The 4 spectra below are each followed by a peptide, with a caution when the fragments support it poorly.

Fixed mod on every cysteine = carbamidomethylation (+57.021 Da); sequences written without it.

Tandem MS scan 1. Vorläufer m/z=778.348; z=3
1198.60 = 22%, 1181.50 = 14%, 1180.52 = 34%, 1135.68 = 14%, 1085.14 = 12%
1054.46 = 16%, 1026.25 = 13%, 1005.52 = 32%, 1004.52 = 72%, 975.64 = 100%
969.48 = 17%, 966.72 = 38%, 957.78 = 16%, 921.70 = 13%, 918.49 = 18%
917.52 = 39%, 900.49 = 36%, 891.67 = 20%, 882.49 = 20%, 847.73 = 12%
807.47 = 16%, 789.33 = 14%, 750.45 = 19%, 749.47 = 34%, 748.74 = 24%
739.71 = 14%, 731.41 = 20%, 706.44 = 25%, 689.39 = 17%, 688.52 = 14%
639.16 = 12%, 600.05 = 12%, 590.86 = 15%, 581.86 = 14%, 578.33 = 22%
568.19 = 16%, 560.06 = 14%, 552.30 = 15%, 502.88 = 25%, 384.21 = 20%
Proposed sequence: unknown
Neutral mass: 2332.022 Da

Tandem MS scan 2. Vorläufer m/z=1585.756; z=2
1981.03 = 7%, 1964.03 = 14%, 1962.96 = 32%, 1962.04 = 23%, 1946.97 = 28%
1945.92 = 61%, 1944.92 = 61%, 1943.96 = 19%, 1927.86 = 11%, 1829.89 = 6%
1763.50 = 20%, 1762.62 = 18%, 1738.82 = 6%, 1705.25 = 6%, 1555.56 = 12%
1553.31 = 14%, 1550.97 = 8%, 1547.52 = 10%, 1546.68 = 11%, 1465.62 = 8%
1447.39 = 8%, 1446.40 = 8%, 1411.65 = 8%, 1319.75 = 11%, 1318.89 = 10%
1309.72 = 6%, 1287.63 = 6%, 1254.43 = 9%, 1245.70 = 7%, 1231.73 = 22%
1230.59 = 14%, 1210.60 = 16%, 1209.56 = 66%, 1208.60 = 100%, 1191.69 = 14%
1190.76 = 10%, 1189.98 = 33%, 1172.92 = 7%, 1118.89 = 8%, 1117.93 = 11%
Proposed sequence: QLYEEEIRELQSQISDTSVVLSMDN(+0.98)SR
Confidence: weak, 50%
Other candidates: QLYEEEIRELQ(+0.98)SQISDTSVVLSMDNSR (very weak, 15%); Q(+0.98)LYEEEIRELQSQISDTSVVLSMDNSR (very weak, 5%)
Neutral mass: 3169.497 Da
Annotation, taking the likeliest candidate: y21++ 1189.98; y11-H2O 1191.69; y22-H2O++ 1245.70; y13 1411.65; y25++ 1465.62; b15-NH3 1829.89; b16-H2O 1943.96; b16-NH3 1944.92; b16-NH3 isotope 1945.92; b16 1962.04; y18 1981.03

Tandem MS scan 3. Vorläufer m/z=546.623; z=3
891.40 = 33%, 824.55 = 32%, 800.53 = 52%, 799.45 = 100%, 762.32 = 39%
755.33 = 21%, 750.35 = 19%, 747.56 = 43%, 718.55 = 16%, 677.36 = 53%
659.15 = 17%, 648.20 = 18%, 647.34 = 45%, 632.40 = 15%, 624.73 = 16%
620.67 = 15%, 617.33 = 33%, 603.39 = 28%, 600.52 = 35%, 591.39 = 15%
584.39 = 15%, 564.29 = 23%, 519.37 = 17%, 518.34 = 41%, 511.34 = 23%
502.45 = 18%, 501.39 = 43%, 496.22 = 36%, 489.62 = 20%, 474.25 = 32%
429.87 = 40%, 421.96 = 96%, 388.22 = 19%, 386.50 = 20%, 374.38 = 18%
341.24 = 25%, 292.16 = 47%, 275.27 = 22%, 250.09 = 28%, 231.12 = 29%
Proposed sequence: RTEMEN(+0.98)EFVLIKK
Confidence: strong, 90%
Mods: deamidation on N6 | Neutral mass: 1636.847 Da
Annotation: y6+++ 250.09; y2 275.27; y6++ or y9+++ 374.38; y3 388.22; y8++ 496.22; y4 501.39; y4 isotope 502.45; b4 518.34; b4 isotope 519.37; y5 600.52; b5 647.34; b5 isotope 648.20; y6 747.56; b6 762.32; b7 891.40

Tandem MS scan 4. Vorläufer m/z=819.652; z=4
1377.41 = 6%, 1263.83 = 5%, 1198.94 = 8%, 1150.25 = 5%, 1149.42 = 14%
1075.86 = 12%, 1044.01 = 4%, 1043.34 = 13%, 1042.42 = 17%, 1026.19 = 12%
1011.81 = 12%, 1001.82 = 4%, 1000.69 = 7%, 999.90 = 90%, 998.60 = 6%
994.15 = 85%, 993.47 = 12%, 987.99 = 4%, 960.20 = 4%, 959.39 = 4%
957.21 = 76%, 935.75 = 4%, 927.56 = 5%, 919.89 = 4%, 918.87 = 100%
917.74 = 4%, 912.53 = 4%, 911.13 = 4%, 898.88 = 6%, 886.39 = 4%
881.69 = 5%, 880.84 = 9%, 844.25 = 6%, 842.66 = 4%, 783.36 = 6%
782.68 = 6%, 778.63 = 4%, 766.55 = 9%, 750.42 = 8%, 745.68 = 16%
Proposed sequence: FMQDPMEVFVDDETKLTLHGLQQYYVK selected as M+1
Confidence: strong, 90%
Mods: none | Neutral mass: 3274.579 Da (M+1 peak)
Annotation: b6 750.42; y19+++ 766.55; y15++ 911.13; y23+++ 918.87; y24+++ 957.21; y8 998.60; y25+++ 999.90; y17++ 1026.19; y18++ 1075.86; y19++ 1149.42; y23++ 1377.41

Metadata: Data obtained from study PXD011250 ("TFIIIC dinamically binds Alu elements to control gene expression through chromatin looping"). The material is from Homo sapiens. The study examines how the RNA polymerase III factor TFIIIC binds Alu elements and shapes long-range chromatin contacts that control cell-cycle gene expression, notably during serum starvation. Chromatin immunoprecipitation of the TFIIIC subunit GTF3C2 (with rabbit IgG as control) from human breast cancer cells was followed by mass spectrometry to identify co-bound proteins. The proteins had been digested by trypsin. The instrument was LTQ Orbitrap Velos, and the fragmentation method was CID. MS2 resolution: low (0.5 m/z tolerance).